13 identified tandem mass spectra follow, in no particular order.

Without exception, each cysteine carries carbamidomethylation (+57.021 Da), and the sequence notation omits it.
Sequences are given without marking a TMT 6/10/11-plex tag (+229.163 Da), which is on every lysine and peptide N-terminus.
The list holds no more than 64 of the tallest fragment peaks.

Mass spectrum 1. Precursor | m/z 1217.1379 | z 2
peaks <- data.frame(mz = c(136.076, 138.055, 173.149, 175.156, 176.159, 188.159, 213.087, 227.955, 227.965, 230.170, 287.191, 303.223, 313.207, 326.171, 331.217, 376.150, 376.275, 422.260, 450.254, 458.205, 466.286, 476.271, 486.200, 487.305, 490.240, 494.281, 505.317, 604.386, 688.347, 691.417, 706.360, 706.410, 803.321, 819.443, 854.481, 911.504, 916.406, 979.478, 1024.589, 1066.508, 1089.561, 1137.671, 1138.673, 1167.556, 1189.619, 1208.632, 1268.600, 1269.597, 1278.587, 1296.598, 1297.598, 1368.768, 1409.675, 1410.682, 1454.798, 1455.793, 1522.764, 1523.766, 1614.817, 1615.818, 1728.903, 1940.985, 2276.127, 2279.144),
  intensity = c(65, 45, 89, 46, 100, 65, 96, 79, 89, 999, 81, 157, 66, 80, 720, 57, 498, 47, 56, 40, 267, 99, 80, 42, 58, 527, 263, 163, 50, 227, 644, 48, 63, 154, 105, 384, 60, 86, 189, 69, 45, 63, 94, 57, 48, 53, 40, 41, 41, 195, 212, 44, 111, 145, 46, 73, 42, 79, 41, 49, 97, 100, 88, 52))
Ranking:
1. TYPDICSTEIIGYSVEK (confidence 99%)
Modifications: only the fixed ones; Elemental formula: C103[13C]8H175N21[15N]2O35S; Order taken from the database: P3-D4
Labelled peaks: 376.275 y1 +K, 505.317 y2 +E, 604.386 y3 +V, 691.417 y4 +S, 854.481 y5 +Y, 911.504 y6 +G, 1024.589 y7 +I, 1137.671 y8 +I, 1454.798 y11 +STE, 1614.817 y12 +C, 331.217 b1 +T, 494.281 b2 +Y, 706.360 b4 +PD, 819.443 b5 +I, 979.478 b6 +C, 1066.508 b7 +S, 1167.556 b8 +T, 1296.598 b9 +E, 1409.675 b10 +I, 1522.764 b11 +I, 487.305 y2-H2O, 476.271 b2-H2O, 688.347 b4-H2O, 1278.587 b9-H2O, 303.223 a1, 466.286 a2, 1268.600 a9, 213.087 int. PD, 326.171 int. PDI, 376.150 int. YPD, 486.200 int. PDIC, 136.076 imm(Y), 230.170 tag ion, 1269.597 a9 isotope, 1297.598 b9 isotope, 1410.682 b10 isotope, 1455.793 y11 isotope, 1615.818 y12 isotope

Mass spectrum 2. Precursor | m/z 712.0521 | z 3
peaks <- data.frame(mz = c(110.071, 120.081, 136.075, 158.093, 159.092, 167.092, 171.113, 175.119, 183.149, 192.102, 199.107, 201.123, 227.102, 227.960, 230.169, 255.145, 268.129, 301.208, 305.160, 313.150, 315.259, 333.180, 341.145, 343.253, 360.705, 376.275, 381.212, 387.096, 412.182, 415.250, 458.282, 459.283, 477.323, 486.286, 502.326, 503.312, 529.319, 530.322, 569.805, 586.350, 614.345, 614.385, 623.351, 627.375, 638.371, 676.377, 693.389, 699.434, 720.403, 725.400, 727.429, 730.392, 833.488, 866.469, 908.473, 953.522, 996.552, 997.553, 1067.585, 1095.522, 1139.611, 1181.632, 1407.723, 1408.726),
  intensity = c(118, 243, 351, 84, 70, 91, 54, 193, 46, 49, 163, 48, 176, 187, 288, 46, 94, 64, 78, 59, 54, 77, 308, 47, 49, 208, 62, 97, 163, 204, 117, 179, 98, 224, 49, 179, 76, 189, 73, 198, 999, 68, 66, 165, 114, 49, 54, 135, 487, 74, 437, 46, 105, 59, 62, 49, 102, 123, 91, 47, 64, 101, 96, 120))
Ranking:
1. ANAQIPENAYLPTSIFR (confidence 99%)
Modifications: only the fixed ones; Elemental formula: C94[13C]4H153N24[15N]O28; Order taken from the database: P6-E7, N8-A9, T13-F16
Labelled peaks: 175.119 y1 +R, 623.351 y5, 720.403 y6 +P, 360.705 y6++, 833.488 y7 +L, 996.552 y8 +Y, 1181.632 y10 +NA, 1407.723 y12 +PE, 301.208 b1 +A, 415.250 b2 +N, 486.286 b3 +A, 614.345 b4 +Q, 727.429 b5 +I, 953.522 b7 +PE, 158.093 y1-NH3, 305.160 y2-NH3, 908.473 y16-H2O++, 586.350 a4, 699.434 a5, 1067.585 precursor++, 171.113 int. PT-CO, 199.107 int. PT, 201.123 int. SI, 227.102 int. PE, 341.145 int. PEN, 412.182 int. PENA, 120.081 imm(F), 136.075 imm(Y), 230.169 tag ion, 997.553 y8 isotope, 1408.726 y12 isotope

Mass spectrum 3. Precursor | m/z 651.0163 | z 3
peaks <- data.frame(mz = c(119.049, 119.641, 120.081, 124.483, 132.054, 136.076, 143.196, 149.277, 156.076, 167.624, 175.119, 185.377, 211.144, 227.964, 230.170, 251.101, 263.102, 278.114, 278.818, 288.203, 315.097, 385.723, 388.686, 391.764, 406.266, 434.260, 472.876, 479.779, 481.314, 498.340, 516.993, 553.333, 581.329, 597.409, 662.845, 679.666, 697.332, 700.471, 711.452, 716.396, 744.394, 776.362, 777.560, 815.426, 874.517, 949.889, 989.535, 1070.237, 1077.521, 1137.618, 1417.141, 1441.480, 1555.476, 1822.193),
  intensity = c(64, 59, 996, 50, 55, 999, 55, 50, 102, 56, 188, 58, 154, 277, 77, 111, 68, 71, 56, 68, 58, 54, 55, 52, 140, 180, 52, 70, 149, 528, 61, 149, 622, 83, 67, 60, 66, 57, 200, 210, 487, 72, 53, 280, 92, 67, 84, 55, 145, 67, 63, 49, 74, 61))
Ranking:
1. GFFYAFDYNVPLLR (confidence 99%)
Modifications: only the fixed ones; Elemental formula: C94[13C]4H136N19[15N]O22; Order taken from the database: G1-F2, P11-L12
Labelled peaks: 175.119 y1 +R, 288.203 y2 +L, 498.340 y4 +PL, 597.409 y5 +V, 711.452 y6 +N, 874.517 y7 +Y, 989.535 y8 +D, 434.260 b2 +GF, 581.329 b3 +F, 744.394 b4 +Y, 815.426 b5 +A, 1077.521 b7 +FD, 481.314 y4-NH3, 406.266 a2, 553.333 a3, 716.396 a4, 211.144 int. PL, 263.102 int. FD, 278.114 int. YN, 120.081 imm(F), 136.076 imm(Y), 230.170 tag ion

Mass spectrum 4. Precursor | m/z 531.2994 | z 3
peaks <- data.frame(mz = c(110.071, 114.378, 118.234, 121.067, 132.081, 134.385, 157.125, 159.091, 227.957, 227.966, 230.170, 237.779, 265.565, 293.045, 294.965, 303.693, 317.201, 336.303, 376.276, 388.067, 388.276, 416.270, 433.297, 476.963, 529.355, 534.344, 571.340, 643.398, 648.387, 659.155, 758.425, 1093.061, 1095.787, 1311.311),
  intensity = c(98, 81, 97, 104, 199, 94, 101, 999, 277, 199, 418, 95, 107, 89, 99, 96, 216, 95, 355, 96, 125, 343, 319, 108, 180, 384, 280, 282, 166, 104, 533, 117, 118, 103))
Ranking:
1. SVLNDWNTGK (confidence 99%)
Modifications: only the fixed ones; Elemental formula: C65[13C]8H116N16[15N]2O21; Order taken from the database: none
Labelled peaks: 376.276 y1 +K, 433.297 y2 +G, 534.344 y3 +T, 648.387 y4 +N, 317.201 b1 +S, 416.270 b2 +V, 529.355 b3 +L, 643.398 b4 +N, 758.425 b5 +D, 388.276 a2, 159.091 imm(W), 230.170 tag ion

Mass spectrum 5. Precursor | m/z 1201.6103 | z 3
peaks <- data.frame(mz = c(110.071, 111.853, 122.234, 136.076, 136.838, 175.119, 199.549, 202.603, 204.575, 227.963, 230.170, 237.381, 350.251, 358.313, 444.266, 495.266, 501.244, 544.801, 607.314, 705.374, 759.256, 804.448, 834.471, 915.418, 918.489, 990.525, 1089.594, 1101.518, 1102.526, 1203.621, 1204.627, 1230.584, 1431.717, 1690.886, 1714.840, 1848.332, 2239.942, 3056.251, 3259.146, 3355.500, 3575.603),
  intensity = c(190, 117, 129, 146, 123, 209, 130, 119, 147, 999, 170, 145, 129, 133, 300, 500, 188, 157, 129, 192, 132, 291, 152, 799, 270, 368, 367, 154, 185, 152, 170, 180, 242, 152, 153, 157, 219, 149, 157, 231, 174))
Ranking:
1. VDFGGVNAVDSSAQLLSGVQTVQSVPTSEYYR (confidence 90%)
Modifications: only the fixed ones; Elemental formula: C155[13C]4H249N40[15N]O54; Order taken from the database: V1-D2, F3-G5, A8-D10, S11-Q23, S24-V25, P26-E29
Labelled peaks: 175.119 y1 +R, 501.244 y3 +YY, 915.418 y7, 1101.518 y9 +SV, 444.266 b2 +VD, 705.374 b5 +FGG, 804.448 b6 +V, 918.489 b7 +N, 1203.621 b10 +AVD, 136.076 imm(Y), 230.170 tag ion, 1102.526 y9 isotope, 1204.627 b10 isotope

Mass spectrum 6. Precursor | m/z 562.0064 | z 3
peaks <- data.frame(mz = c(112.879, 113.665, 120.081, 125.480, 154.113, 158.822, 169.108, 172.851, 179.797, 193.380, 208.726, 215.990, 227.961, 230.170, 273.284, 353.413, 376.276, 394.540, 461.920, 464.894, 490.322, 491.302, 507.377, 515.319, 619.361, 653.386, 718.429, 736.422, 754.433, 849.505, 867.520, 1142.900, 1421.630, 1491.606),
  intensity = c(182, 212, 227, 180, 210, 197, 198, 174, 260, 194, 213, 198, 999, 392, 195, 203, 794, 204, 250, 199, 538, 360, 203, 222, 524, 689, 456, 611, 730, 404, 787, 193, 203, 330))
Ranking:
1. FLYTLVVQDK (confidence 99%)
Modifications: only the fixed ones; Elemental formula: C75[13C]8H132N14[15N]2O20; Order taken from the database: F1-L2
Labelled peaks: 376.276 y1 +K, 491.302 y2 +D, 619.361 y3 +Q, 718.429 y4 +V, 490.322 b2 +FL, 653.386 b3 +Y, 754.433 b4 +T, 867.520 b5 +L, 736.422 b4-H2O, 849.505 b5-H2O, 120.081 imm(F), 230.170 tag ion

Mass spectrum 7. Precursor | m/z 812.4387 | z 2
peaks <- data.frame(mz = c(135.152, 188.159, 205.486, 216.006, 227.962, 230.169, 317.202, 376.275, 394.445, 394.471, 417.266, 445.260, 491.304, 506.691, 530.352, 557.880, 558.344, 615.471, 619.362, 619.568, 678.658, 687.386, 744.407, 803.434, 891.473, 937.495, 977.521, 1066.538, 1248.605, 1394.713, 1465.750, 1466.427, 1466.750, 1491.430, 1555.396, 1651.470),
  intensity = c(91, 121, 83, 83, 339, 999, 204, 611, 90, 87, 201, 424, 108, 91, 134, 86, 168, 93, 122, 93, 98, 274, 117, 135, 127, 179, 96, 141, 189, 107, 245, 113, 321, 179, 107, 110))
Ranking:
1. SQLEGFNQDK (confidence 99%)
Modifications: only the fixed ones; Elemental formula: C65[13C]8H116N16[15N]2O23; Order taken from the database: none
Labelled peaks: 376.275 y1 +K, 491.304 y2 +D, 619.362 y3 +Q, 937.495 y6 +GFN, 1066.538 y7 +E, 317.202 b1 +S, 445.260 b2 +Q, 558.344 b3 +L, 687.386 b4 +E, 744.407 b5 +G, 891.473 b6 +F, 1248.605 b9 +NQD, 417.266 a2, 530.352 a3, 803.434 precursor-H2O++, 230.169 tag ion

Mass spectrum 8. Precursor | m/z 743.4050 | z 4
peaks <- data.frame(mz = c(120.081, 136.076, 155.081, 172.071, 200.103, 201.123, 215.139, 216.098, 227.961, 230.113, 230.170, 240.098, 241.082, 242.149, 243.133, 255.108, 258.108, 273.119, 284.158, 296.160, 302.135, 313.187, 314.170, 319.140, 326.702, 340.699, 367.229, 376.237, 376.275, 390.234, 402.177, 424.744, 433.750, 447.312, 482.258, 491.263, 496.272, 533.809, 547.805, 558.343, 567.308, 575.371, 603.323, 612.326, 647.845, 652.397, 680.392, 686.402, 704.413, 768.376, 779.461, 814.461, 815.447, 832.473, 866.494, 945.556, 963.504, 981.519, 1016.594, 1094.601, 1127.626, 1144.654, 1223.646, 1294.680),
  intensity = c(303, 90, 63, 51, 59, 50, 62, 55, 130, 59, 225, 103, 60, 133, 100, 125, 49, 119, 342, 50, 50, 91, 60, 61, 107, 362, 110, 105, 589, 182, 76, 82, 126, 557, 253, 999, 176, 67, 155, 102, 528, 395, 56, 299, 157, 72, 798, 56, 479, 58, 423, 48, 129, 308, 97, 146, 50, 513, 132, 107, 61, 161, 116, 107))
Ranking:
1. HEALVSDLEAFGNTIQALQEQAK (confidence 99%)
Modifications: only the fixed ones; Elemental formula: C125[13C]8H214N32[15N]2O42; Order taken from the database: F11-I15
Labelled peaks: 376.275 y1 +K, 447.312 y2 +A, 575.371 y3 +Q, 704.413 y4 +E, 832.473 y5 +Q, 945.556 y6 +L, 1016.594 y7 +A, 1144.654 y8 +Q, 367.229 b1 +H, 496.272 b2 +E, 567.308 b3 +A, 284.158 b3++, 680.392 b4 +L, 340.699 b4++, 779.461 b5 +V, 390.234 b5++, 866.494 b6 +S, 433.750 b6++, 981.519 b7 +D, 491.263 b7++, 1094.601 b8 +L, 547.805 b8++, 1223.646 b9 +E, 612.326 b9++, 1294.680 b10 +A, 647.845 b10++, 558.343 y3-NH3, 686.402 y4-H2O, 814.461 y5-H2O, 815.447 y5-NH3, 1127.626 y8-NH3, 424.744 b6-H2O++, 963.504 b7-H2O, 482.258 b7-H2O++, 603.323 b9-H2O++, 652.397 a4, 172.071 int. GN, 200.103 int. QA, 215.139 int. TI, 216.098 int. NT, 230.113 int. QE-CO, 240.098 int. QE-H2O, 242.149 int. IQ, 243.133 int. LE, 255.108 int. GNT-H2O, 258.108 int. QE, 273.119 int. GNT, 296.160 int. EAL-H2O, 302.135 int. VSD, 313.187 int. IQA, 314.170 int. EAL, 319.140 int. FGN, 120.081 imm(F), 230.170 tag ion

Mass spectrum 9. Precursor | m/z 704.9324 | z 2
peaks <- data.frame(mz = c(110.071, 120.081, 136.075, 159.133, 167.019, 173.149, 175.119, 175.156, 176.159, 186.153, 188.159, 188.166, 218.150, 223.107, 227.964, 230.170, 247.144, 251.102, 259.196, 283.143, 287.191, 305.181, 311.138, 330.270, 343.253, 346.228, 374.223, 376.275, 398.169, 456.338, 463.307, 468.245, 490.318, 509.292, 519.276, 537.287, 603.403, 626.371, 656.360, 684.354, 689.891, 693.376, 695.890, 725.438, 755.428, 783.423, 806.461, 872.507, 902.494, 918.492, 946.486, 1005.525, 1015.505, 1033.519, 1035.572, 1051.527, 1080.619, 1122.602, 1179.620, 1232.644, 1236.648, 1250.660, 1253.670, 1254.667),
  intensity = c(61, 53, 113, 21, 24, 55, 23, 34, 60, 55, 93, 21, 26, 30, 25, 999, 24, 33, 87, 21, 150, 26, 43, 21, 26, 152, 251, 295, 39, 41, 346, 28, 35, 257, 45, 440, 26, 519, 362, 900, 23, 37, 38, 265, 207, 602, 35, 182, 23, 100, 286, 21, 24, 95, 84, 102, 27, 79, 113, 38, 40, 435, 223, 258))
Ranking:
1. VSNYIINK (confidence 90%)
Modifications: only the fixed ones; Elemental formula: C59[13C]8H111N13[15N]2O17; Order taken from the database: S2-Y4
Labelled peaks: 376.275 y1 +K, 490.318 y2 +N, 603.403 y3 +I, 1080.619 y7, 693.376 b4, 806.461 b5 +I, 136.075 imm(Y), 230.170 tag ion

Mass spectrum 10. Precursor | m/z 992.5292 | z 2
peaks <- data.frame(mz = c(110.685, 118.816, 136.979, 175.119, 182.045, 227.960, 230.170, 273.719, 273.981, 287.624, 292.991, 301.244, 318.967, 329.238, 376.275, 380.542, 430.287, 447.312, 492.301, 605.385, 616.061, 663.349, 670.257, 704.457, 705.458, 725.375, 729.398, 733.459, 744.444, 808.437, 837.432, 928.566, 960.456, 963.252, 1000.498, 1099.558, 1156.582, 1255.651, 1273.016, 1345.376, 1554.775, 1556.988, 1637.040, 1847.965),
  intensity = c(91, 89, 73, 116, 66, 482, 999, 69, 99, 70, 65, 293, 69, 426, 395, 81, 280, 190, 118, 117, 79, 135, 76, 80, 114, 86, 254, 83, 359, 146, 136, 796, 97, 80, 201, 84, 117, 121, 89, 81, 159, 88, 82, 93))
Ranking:
1. VTPSDVGVYTCEAK (confidence 99%)
Modifications: only the fixed ones; Elemental formula: C81[13C]8H144N18[15N]2O28S; Order taken from the database: P3-D5, T10-E12
Labelled peaks: 376.275 y1 +K, 447.312 y2 +A, 837.432 y5 +TCE, 1000.498 y6 +Y, 1099.558 y7 +V, 1156.582 y8 +G, 1255.651 y9 +V, 1554.775 y12 +PSD, 329.238 b1 +V, 430.287 b2 +T, 729.398 b5 +PSD, 301.244 a1, 230.170 tag ion

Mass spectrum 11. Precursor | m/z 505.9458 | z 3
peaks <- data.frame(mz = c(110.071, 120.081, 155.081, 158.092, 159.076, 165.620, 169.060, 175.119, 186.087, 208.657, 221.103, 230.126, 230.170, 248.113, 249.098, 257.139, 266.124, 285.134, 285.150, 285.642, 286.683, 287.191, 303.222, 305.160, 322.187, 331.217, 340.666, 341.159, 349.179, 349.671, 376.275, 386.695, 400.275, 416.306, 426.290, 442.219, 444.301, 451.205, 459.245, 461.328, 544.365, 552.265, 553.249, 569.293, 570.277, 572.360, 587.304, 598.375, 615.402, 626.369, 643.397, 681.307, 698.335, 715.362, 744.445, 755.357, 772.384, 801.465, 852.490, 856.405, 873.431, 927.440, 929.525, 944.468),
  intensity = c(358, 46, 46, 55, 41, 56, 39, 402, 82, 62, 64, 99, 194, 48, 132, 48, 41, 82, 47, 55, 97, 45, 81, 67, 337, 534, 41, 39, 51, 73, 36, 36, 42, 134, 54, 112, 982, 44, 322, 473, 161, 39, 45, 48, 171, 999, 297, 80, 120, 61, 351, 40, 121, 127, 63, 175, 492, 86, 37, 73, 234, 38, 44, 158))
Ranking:
1. TLQATGQQHFR (confidence 99%)
Modifications: only the fixed ones; Elemental formula: C63[13C]4H107N20[15N]O19; Order taken from the database: none
Labelled peaks: 175.119 y1 +R, 322.187 y2 +F, 459.245 y3 +H, 230.126 y3++, 587.304 y4 +Q, 715.362 y5 +Q, 772.384 y6 +G, 386.695 y6++, 873.431 y7 +T, 944.468 y8 +A, 331.217 b1 +T, 444.301 b2 +L, 572.360 b3 +Q, 643.397 b4 +A, 744.445 b5 +T, 801.465 b6 +G, 929.525 b7 +Q, 158.092 y1-NH3, 305.160 y2-NH3, 442.219 y3-NH3, 569.293 y4-H2O, 570.277 y4-NH3, 285.642 y4-NH3++, 698.335 y5-NH3, 349.671 y5-NH3++, 755.357 y6-NH3, 856.405 y7-NH3, 927.440 y8-NH3, 426.290 b2-H2O, 626.369 b4-NH3, 303.222 a1, 416.306 a2, 544.365 a3, 615.402 a4, 159.076 int. TG, 186.087 int. GQ, 257.139 int. HF-CO, 266.124 int. QH, 285.134 int. HF, 451.205 int. GQQH, 110.071 imm(H), 120.081 imm(F), 230.170 tag ion

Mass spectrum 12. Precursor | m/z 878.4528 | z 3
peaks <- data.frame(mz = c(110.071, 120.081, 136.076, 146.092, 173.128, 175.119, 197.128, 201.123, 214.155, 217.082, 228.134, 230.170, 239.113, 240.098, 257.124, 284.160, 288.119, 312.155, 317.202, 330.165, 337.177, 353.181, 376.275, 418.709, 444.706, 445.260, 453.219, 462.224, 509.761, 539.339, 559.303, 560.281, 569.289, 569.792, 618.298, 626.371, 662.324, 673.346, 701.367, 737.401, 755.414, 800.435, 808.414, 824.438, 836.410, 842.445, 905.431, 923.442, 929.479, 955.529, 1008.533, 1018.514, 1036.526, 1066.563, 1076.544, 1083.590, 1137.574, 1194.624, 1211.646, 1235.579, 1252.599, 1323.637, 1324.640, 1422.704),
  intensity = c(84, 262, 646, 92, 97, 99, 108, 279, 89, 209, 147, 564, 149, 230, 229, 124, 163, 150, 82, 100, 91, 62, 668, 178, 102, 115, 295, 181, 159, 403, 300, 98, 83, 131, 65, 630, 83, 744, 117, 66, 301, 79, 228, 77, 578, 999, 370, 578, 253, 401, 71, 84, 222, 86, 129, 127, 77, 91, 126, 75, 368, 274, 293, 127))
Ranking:
1. SGANNYSLTDAVQQISESYK (confidence 99%)
Modifications: only the fixed ones; Elemental formula: C108[13C]8H183N27[15N]2O40; Order taken from the database: G2-A3
Labelled peaks: 376.275 y1 +K, 539.339 y2 +Y, 626.371 y3 +S, 755.414 y4 +E, 842.445 y5 +S, 955.529 y6 +I, 1083.590 y7 +Q, 1211.646 y8 +Q, 317.202 b1 +S, 445.260 b3 +GA, 559.303 b4 +N, 673.346 b5 +N, 836.410 b6 +Y, 923.442 b7 +S, 1036.526 b8 +L, 1137.574 b9 +T, 1252.599 b10 +D, 1323.637 b11 +A, 1422.704 b12 +V, 737.401 y4-H2O, 824.438 y5-H2O, 1066.563 y7-NH3, 1194.624 y8-NH3, 905.431 b7-H2O, 1018.514 b8-H2O, 1235.579 b10-NH3, 808.414 a6, 1008.533 a8, 173.128 int. SL-CO, 201.123 int. SL, 217.082 int. TD, 228.134 int. VQ, 257.124 int. QQ, 288.119 int. TDA, 312.155 int. LTD-H2O, 330.165 int. LTD, 136.076 imm(Y), 230.170 tag ion, 1324.640 b11 isotope

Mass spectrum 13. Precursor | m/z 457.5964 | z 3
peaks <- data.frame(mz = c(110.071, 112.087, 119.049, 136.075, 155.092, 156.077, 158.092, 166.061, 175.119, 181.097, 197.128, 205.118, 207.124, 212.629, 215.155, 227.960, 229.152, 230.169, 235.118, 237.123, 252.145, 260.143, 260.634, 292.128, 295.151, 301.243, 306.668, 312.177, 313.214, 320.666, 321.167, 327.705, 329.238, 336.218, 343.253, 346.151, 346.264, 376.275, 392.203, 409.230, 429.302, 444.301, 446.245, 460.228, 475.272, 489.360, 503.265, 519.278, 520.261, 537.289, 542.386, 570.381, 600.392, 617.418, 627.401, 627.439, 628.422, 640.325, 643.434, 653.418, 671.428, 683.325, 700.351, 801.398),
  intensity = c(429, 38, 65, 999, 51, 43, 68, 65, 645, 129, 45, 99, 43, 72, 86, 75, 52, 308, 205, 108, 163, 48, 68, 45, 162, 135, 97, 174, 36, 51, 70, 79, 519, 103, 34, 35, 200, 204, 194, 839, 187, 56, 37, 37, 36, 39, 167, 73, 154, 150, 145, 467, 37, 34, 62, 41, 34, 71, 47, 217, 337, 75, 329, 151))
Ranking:
1. VQITYQPHR (confidence 99%)
Modifications: only the fixed ones; Elemental formula: C59[13C]4H100N17[15N]O16; Order taken from the database: Q2-I3
Labelled peaks: 175.119 y1 +R, 312.177 y2 +H, 409.230 y3 +P, 205.118 y3++, 537.289 y4 +Q, 700.351 y5 +Y, 801.398 y6 +T, 329.238 b1 +V, 570.381 b3 +QI, 671.428 b4 +T, 158.092 y1-NH3, 295.151 y2-NH3, 392.203 y3-NH3, 519.278 y4-H2O, 520.261 y4-NH3, 260.634 y4-NH3++, 683.325 y5-NH3, 653.418 b4-H2O, 301.243 a1, 429.302 a2, 542.386 a3, 643.434 a4, 207.124 int. PH-CO, 235.118 int. PH, 292.128 int. YQ, 110.071 imm(H), 112.087 imm(R-NH3), 136.075 imm(Y), 230.169 tag ion

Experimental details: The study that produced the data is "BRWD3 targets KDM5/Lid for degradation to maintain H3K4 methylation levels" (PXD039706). The sample material stems from Drosophila melanogaster. Conditions of this sample: material: embryos; time: 18-24 h after egg laying; extract: anti-HA immunoprecipitation; mixed conditions: BRWD3-HA IP and Oregon-R control IP, 3 replicates each. Cleaved with trypsin. Fragmentation was carried out by HCD, with Orbitrap Fusion as the instrument.